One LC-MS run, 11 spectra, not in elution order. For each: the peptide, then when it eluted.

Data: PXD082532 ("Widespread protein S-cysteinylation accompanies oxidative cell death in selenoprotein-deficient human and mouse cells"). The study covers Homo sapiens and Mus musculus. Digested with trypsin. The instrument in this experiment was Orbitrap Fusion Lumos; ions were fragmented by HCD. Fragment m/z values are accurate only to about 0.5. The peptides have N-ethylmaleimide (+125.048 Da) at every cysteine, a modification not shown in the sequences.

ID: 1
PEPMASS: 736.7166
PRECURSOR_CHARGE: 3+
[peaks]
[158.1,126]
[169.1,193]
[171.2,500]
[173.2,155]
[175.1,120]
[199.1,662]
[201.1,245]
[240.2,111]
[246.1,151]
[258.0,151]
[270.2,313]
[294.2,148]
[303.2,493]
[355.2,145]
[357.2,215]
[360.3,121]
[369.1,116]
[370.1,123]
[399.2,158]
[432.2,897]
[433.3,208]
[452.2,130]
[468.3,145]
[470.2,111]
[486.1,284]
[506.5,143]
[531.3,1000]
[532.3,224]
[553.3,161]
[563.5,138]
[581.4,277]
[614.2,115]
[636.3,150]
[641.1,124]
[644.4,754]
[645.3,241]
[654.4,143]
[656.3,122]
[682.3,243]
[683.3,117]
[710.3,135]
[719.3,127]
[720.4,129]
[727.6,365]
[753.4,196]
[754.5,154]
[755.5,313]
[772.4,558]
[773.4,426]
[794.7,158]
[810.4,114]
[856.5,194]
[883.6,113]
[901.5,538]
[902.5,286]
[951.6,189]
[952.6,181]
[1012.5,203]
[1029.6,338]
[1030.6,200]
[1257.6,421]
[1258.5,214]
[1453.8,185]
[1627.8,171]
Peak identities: {"175.1": "y1", "303.2": "y3", "432.2": "y4", "531.3": "y5", "644.4": "y6", "772.4": "y7", "901.5": "y8", "1029.6": "y9", "1257.6": "y10", "1453.8": "y12", "727.6": "y12²⁺", "1627.8": "y14", "199.1": "b2", "270.2": "b3", "468.3": "b5", "581.4": "b6", "755.5": "b8", "951.6": "b10", "654.4": "b12²⁺", "158.1": "y1-NH3", "1012.5": "y9-NH3", "171.2": "a2", "433.3": "y4+i", "532.3": "y5+i", "645.3": "y6+i", "902.5": "y8+i", "1030.6": "y9+i", "1258.5": "y10+i"}
Call: VVAPTISSPVCQEQLVEAGR
P(correct): 0.99
RT: 86.9 min

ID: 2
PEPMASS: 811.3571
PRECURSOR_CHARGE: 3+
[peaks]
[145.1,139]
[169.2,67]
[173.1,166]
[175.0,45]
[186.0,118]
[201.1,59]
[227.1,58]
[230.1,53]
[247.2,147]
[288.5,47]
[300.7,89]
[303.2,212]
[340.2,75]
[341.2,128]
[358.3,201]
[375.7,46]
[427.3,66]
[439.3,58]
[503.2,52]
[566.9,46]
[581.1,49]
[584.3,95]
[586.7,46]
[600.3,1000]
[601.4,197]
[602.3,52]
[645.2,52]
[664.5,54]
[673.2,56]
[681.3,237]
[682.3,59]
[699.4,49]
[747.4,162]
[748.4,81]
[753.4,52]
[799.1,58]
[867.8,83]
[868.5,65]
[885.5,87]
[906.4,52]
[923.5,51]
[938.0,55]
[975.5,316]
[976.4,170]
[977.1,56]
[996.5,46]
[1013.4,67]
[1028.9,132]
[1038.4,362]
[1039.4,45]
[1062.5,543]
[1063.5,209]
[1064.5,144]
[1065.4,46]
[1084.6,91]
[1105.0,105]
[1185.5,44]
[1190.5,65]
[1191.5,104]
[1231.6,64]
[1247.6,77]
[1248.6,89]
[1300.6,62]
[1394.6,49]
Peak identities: {"175.0": "y1", "303.2": "y3", "503.2": "y5", "600.3": "y6", "300.7": "y6²⁺", "747.4": "y7", "975.5": "y8", "1062.5": "y9", "1190.5": "y10", "1247.6": "y11", "1394.6": "y12", "867.8": "y16²⁺", "173.1": "b2", "230.1": "b3", "358.3": "b4", "584.3": "b6", "923.5": "b11", "1185.5": "b13", "1028.9": "y20-H2O²⁺", "340.2": "b4-H2O", "341.2": "b4-NH3", "681.3": "b8-NH3", "906.4": "b11-NH3", "145.1": "a2", "1038.4": "b12 or y20²⁺", "601.4": "y6+i", "682.3": "b8-NH3+i", "748.4": "y7+i", "976.4": "y8+i", "1063.5": "y9+i"}
Call: TAGQPEGGPGADFGQSCFPAEAGR
P(correct): 0.99
RT: 76.3 min

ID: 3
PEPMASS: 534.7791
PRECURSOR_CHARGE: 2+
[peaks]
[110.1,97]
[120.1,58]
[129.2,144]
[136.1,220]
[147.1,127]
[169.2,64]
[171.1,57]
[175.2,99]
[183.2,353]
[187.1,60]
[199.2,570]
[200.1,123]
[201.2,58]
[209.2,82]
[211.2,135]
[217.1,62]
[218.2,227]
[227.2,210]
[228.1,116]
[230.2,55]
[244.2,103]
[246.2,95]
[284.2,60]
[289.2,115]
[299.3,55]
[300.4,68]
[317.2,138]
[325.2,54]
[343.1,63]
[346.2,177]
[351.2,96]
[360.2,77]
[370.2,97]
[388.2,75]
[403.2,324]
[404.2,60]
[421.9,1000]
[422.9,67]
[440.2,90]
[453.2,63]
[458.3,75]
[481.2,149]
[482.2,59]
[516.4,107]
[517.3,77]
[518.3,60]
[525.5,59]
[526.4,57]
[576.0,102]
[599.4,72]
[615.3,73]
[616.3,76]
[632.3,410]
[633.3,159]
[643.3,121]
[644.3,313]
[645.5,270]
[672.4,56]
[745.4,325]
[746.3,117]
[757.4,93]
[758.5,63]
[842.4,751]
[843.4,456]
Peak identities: {"175.2": "y1", "403.2": "y2", "518.3": "y3", "632.3": "y4", "745.4": "y5", "842.4": "y6", "421.9": "y6²⁺", "227.2": "b2", "615.3": "y4-NH3", "209.2": "b2-H2O", "199.2": "a2", "404.2": "y2+i", "633.3": "y4+i", "746.3": "y5+i", "843.4": "y6+i"}
Call: LLPLNDCR
P(correct): 0.99
RT: 61.3 min

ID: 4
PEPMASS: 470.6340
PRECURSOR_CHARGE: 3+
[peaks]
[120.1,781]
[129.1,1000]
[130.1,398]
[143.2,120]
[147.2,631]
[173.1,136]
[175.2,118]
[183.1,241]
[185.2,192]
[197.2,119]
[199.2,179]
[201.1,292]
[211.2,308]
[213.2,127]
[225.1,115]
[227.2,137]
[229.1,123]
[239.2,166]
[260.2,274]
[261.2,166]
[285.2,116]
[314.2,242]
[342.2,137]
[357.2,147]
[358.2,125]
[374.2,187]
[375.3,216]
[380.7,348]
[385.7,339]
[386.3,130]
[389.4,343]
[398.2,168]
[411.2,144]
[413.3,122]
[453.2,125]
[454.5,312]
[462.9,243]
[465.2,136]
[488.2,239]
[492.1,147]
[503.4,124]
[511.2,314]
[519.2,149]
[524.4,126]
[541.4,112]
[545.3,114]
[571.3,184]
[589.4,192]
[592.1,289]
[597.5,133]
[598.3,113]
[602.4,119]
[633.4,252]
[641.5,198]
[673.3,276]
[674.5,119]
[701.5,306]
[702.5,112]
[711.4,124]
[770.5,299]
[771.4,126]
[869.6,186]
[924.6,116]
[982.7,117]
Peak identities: {"147.2": "y1", "260.2": "y2", "633.4": "y5", "770.5": "y6", "385.7": "y6²⁺", "869.6": "y7", "982.7": "y8", "492.1": "y8²⁺", "592.1": "y10²⁺", "641.5": "y11²⁺", "541.4": "b5", "389.4": "b7²⁺", "924.6": "b8", "462.9": "b8²⁺", "519.2": "b9²⁺", "129.1": "y1-H2O", "211.2": "b2-NH3", "411.2": "b4-NH3", "524.4": "b5-NH3", "120.1": "immonium F", "771.4": "y6+i"}
Call: KVAELVHFLLLK
P(correct): 0.99
RT: 92.9 min

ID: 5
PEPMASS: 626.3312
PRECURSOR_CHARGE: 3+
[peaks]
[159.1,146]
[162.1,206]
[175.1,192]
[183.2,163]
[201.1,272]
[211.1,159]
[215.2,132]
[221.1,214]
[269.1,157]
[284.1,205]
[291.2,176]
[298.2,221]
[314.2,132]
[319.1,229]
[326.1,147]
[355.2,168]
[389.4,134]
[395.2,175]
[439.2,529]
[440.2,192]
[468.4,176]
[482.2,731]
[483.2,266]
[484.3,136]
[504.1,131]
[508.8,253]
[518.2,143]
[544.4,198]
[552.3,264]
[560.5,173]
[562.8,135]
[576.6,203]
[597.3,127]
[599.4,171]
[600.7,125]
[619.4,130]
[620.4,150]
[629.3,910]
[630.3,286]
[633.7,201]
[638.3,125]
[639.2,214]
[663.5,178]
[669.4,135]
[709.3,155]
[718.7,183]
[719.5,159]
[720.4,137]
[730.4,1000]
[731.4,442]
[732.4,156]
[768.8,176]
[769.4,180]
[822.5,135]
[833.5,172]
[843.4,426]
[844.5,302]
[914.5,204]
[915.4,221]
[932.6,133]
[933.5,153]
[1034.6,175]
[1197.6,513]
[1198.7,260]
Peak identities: {"175.1": "y1", "395.2": "y3", "482.2": "y4", "629.3": "y5", "730.4": "y6", "843.4": "y7", "914.5": "y8", "1197.6": "y10", "599.4": "y10²⁺", "326.1": "b2", "439.2": "b3", "552.3": "b4", "389.4": "b6²⁺", "1034.6": "b8", "508.8": "b8-H2O²⁺", "201.1": "a1", "298.2": "a2", "518.2": "y13³⁺ or b8²⁺", "663.5": "y11²⁺ or b5-NH3", "620.4": "precursor-H2O³⁺", "159.1": "immonium W", "440.2": "b3+i", "483.2": "y4+i", "630.3": "y5+i", "731.4": "y6+i", "1198.7": "y10+i"}
Call: CPLLKPWALTFSYGR
P(correct): 0.99
RT: 106.2 min

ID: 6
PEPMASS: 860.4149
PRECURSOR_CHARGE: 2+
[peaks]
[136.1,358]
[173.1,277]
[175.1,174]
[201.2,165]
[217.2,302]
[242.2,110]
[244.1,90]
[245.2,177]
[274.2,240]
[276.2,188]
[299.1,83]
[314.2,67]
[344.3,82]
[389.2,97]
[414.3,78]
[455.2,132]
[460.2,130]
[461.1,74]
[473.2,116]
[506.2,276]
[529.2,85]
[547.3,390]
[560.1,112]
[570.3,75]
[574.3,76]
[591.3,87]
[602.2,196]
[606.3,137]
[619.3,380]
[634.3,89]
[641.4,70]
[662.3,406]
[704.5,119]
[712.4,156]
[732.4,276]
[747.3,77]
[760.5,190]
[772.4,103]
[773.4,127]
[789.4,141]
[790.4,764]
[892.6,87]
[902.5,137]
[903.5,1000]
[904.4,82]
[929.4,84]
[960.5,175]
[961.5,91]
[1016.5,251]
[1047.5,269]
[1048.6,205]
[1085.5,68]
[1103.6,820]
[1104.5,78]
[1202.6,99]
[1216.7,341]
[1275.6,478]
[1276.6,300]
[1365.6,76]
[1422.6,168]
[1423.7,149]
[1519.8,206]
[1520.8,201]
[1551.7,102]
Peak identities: {"175.1": "y1", "276.2": "y2", "570.3": "y4", "641.4": "y5", "712.4": "y6", "960.5": "y8", "1047.5": "y9", "1275.6": "y10", "1422.6": "y11", "1519.8": "y12", "201.2": "b2", "173.1": "a2", "732.4": "a6", "760.5": "y12²⁺ or b6", "961.5": "y8+i", "1048.6": "y9+i", "1276.6": "y10+i", "1423.7": "y11+i", "1520.8": "y12+i"}
Call: TVPFCSTFAAFFTR
P(correct): 0.99
RT: 121.4 min

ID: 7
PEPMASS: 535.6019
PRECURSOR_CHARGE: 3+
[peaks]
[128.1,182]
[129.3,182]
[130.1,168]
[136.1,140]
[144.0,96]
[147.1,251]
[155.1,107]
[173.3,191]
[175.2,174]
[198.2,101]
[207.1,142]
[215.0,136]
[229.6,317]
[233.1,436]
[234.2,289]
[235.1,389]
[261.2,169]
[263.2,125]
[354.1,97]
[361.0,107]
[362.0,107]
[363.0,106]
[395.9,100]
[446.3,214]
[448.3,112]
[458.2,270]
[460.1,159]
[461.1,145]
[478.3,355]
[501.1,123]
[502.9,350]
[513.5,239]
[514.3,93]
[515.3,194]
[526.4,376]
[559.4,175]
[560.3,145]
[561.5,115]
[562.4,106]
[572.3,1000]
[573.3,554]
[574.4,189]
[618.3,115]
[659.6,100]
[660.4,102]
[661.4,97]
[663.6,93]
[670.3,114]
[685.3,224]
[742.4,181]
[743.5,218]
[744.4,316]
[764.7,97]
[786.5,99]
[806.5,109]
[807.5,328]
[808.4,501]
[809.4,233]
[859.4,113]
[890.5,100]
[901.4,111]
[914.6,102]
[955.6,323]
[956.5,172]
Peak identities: {"175.2": "y1", "361.0": "y3", "458.2": "y4", "229.6": "y4²⁺", "515.3": "y5", "572.3": "y6", "685.3": "y7", "786.5": "y8", "901.4": "y9", "263.2": "b2", "478.3": "b4", "460.1": "b4-H2O", "235.1": "a2"}
Call: DFQSILDTLGGPGER
P(correct): 0.99
RT: 102.8 min

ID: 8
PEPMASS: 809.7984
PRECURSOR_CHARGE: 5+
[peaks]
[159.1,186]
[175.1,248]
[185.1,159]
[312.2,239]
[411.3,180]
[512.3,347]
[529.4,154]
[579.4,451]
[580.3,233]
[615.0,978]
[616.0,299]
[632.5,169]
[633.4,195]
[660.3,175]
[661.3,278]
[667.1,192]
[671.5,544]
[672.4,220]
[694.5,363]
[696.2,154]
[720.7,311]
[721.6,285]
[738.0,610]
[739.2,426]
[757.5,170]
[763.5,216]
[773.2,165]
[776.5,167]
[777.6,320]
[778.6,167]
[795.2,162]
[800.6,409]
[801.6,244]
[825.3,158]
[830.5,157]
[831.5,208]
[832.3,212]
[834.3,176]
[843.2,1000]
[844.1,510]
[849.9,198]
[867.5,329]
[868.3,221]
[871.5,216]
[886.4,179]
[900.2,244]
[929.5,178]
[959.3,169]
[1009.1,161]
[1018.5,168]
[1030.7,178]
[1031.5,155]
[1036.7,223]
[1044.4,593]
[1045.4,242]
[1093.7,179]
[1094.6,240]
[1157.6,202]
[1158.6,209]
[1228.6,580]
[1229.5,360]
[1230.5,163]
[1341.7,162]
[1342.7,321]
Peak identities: {"175.1": "y1", "312.2": "y2", "411.3": "y3", "512.3": "y4", "867.5": "y7", "1030.7": "y8", "1158.6": "y9", "694.5": "y12²⁺", "738.0": "y13²⁺", "843.2": "y15²⁺", "900.2": "y16²⁺", "1036.7": "y19²⁺", "763.5": "y21³⁺", "831.5": "y23³⁺", "1157.6": "b10", "579.4": "b10²⁺", "1228.6": "b11", "615.0": "b11²⁺", "1341.7": "b12", "671.5": "b12²⁺", "777.6": "b14²⁺", "1044.4": "b9 or y29³⁺", "868.3": "y7+i", "1229.5": "b11+i"}
Call: (pyro)-QVFAENKDEIALVLFGTDGTDNPLSGGDQYQNITVHR
P(correct): 0.99
RT: 114.8 min

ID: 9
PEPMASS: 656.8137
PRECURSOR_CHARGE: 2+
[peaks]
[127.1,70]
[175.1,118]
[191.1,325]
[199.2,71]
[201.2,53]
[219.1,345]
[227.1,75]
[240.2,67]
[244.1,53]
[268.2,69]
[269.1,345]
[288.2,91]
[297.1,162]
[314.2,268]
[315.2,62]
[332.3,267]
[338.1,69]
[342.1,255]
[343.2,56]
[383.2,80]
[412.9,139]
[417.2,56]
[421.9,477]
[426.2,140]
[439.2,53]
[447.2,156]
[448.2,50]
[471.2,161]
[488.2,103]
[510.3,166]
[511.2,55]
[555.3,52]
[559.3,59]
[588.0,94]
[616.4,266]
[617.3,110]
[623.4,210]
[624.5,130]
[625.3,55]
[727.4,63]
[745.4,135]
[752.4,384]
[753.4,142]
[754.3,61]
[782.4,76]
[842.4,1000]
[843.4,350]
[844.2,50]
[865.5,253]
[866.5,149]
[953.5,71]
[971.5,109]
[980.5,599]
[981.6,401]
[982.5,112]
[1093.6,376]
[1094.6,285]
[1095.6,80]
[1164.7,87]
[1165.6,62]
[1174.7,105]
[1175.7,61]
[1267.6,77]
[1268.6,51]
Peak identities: {"175.1": "y1", "288.2": "y2", "417.2": "y3", "488.2": "y4", "559.3": "y5", "616.4": "y6", "745.4": "y7", "842.4": "y8", "421.9": "y8²⁺", "971.5": "y9", "342.1": "b2", "471.2": "b3", "727.4": "y7-H2O", "412.9": "y8-H2O²⁺", "953.5": "y9-H2O", "201.2": "a1", "314.2": "a2", "617.3": "y6+i", "843.4": "y8+i"}
Call: CLEPEGAAELR
P(correct): 0.99
RT: 73.3 min

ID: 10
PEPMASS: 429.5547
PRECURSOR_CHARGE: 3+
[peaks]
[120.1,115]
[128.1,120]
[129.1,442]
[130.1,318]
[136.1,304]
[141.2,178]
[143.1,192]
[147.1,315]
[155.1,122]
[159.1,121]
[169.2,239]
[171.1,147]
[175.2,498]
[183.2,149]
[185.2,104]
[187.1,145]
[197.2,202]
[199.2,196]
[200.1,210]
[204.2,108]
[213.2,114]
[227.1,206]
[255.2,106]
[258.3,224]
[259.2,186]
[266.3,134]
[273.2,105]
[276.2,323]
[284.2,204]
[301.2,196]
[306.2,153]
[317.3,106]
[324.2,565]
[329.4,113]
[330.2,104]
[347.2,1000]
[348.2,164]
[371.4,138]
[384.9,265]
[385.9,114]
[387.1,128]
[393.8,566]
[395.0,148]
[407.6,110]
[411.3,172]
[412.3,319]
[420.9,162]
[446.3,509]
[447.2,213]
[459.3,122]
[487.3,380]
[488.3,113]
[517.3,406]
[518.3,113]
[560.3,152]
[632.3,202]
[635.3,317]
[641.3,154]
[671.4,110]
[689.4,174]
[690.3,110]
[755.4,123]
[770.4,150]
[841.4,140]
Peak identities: {"175.2": "y1", "276.2": "y2", "347.2": "y3", "446.3": "y4", "517.3": "y5", "187.1": "b2", "324.2": "b3", "487.3": "b4", "641.3": "b6", "770.4": "b7", "841.4": "b8", "169.2": "b2-H2O", "306.2": "b3-H2O", "412.3": "b8-H2O²⁺", "159.1": "a2", "459.3": "a4", "136.1": "immonium Y", "447.2": "y4+i", "488.3": "b4+i", "518.3": "y5+i"}
Call: SVHYPGEAVATR
P(correct): 0.99
RT: 26.3 min

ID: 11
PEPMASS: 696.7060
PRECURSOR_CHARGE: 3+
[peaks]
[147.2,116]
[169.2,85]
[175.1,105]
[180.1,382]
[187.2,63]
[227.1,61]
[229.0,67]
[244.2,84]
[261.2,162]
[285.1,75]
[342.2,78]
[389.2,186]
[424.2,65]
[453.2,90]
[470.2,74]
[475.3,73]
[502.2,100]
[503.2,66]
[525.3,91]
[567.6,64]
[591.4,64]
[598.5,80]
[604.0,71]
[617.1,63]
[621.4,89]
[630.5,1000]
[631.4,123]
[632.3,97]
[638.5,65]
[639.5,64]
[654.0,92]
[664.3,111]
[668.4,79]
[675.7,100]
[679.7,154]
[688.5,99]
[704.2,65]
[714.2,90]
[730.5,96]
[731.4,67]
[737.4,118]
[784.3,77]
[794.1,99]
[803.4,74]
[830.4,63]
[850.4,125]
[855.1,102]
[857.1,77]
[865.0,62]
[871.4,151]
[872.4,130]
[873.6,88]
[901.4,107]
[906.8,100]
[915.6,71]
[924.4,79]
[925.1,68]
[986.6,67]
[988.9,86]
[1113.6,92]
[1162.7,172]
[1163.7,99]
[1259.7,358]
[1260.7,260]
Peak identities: {"147.2": "y1", "180.1": "y3²⁺", "1162.7": "y11", "1259.7": "y12", "630.5": "y12²⁺", "679.7": "y13²⁺", "737.4": "y14²⁺", "794.1": "y15²⁺", "850.4": "y16²⁺", "261.2": "b2", "389.2": "b3", "502.2": "b4", "730.5": "b6", "342.2": "y3-NH3", "621.4": "y12-H2O²⁺", "654.0": "b12-H2O²⁺", "1163.7": "y11+i", "1260.7": "y12+i"}
Call: IM(ox)QLLDVPPGEDKGGYVIK
P(correct): 0.99
RT: 71.9 min